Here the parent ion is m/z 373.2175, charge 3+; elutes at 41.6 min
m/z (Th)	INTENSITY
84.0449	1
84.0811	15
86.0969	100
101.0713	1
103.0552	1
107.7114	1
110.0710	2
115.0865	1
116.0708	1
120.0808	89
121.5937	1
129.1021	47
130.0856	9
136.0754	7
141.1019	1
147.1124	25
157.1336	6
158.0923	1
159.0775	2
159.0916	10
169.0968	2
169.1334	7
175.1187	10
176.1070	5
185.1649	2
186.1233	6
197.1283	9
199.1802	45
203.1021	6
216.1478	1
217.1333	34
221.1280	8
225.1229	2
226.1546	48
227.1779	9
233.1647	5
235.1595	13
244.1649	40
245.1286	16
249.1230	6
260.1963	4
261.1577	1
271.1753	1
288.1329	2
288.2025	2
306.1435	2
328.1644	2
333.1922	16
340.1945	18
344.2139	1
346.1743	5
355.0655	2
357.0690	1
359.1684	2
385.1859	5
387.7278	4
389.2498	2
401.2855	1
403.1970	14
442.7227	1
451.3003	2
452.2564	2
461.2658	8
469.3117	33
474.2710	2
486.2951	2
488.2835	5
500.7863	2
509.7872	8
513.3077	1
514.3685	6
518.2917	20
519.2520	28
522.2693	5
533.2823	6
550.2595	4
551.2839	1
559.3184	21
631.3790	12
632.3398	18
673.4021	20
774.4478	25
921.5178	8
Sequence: VPFTGFPKPK (confidence 99%)
Modifications: none
Calculated mass: 1116.6332 Da
Mass error: -2.2 ppm
Order not fixed by the main ion series: G5-F6, P7-K8
Ions assigned: y1 147.11 | y2 244.16 | y4 469.31 | y4 2+ 235.16 | y6 673.40 | y7 774.45 | y7 2+ 387.73 | y8 921.52 | y8 2+ 461.27 | y9 2+ 509.79 | y9 3+ 340.19 | b2 197.13 | y1-H2O 129.10 | y1-NH3 130.09 | y2-H2O 226.15 | y4-H2O 451.30 | y8-H2O 2+ 452.26 | y9-H2O 2+ 500.79 | a2 169.13 | prec 2+ 559.32 | int. FTG-H2O 288.13 | int. FTG 306.14 | int. PFT-H2O 328.16 | int. PFT 346.17 | int. PFTG 403.20 | K-NH3 immonium 84.08 | F immonium 120.08

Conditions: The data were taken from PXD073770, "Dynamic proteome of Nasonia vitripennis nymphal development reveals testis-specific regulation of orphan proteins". The sample is from Nasonia vitripennis. Cleaved with trypsin. Instrument: Q Exactive HF.